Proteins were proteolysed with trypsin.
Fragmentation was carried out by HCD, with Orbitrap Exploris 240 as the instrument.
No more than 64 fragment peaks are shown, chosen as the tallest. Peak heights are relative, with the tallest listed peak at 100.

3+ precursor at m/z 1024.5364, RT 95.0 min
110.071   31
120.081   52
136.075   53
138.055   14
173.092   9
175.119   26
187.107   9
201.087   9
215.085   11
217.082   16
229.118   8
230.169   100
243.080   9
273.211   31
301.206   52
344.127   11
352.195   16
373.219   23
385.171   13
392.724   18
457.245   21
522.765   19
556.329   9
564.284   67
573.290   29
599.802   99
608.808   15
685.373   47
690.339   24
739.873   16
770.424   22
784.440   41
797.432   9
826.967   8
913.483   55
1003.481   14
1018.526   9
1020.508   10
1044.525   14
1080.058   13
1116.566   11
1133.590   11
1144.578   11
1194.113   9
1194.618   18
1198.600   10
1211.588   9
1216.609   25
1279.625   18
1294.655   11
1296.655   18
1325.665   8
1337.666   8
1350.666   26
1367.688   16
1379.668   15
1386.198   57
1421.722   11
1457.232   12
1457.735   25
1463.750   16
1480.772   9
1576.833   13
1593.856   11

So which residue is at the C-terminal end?
R (arginine).

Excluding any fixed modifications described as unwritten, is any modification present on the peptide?
Affirmative: a TMT 6/10/11-plex tag on the N-terminus.

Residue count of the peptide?
26 residues.

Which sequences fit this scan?
[TMT6plex]-APSAEVEMTAYVLLAYLTSESSRPTR
Chance of being right: 99%
Other possibilities: none found

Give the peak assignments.
- 136.075: immonium Y
- 173.092: int(TA)
- 175.119: y1
- 201.087: int(AE)
- 217.082: int(SE)
- 229.118: int(EV)
- 230.169: whole tag
- 273.211: a1
- 301.206: b1
- 352.195: y6^2+
- 373.219: y3
- 385.171: int(PSAE)
- 556.329: b4
- 685.373: b5
- 784.440: b6
- 797.432: y14^2+
- 913.483: b7
- 1003.481: y9-NH3
- 1018.526: precursor-H2O^3+
- 1020.508: y9
- 1044.525: b8
- 1080.058: y19^2+
- 1116.566: y10-NH3
- 1133.590: y10
- 1144.578: y20^2+
- 1194.113: y21^2+
- 1194.618: y21^2+ isotope
- 1198.600: b10-H2O
- 1216.609: b10
- 1279.625: y11-NH3
- 1296.655: y11
- 1337.666: y24^2+
- 1350.666: y12-NH3
- 1367.688: y12
- 1379.668: b11
- 1386.198: y25^2+
- 1463.750: y13-NH3
- 1480.772: y13
- 1576.833: y14-NH3
- 1593.856: y14

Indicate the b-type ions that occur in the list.
b1, b4, b5, b6, b7, b8, b10 and b11.